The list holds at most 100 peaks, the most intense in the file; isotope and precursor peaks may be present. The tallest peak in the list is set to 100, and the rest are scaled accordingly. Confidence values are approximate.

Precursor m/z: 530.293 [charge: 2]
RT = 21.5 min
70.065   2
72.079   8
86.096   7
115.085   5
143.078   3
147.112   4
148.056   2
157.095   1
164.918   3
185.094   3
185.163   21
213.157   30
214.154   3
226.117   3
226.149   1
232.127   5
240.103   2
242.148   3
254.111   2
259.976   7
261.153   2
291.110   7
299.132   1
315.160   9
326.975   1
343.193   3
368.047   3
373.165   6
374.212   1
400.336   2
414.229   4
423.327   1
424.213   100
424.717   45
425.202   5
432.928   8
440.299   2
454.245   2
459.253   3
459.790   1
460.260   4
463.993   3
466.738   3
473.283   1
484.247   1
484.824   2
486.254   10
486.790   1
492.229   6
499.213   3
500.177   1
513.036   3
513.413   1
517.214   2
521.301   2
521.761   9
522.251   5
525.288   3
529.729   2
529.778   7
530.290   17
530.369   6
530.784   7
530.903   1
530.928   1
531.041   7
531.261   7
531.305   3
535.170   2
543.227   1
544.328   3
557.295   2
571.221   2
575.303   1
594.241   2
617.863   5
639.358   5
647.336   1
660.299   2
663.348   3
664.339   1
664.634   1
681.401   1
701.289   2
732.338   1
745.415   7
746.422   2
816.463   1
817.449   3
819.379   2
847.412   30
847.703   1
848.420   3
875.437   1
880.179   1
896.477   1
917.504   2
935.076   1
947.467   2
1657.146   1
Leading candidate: AATAVANSLNK
Reliability: 0.99
Matched intensity: 17%
Fragment ions:
72.079	imm V
86.096	imm L/I
115.085	a_2
143.078	b_2
147.112	y_1
226.117	b_3-H2O
261.153	y_2
315.160	b_4
414.229	b_5
459.253	y_9++
486.254	y_10-NH3++
530.290	p++
557.295	y_5-H2O
575.303	y_5
745.415	y_7
746.422	y_7 M+1
816.463	y_8
917.504	y_9

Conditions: The sample derives from Morus alba. Conditions of this sample: material: suspension culture cells; extract: total protein, phenol extraction, tryptic digest; time: 72 h. Proteins were digested with trypsin. MS/MS on 6550 iFunnel Q-TOF LC/MS, fragmentation by CID.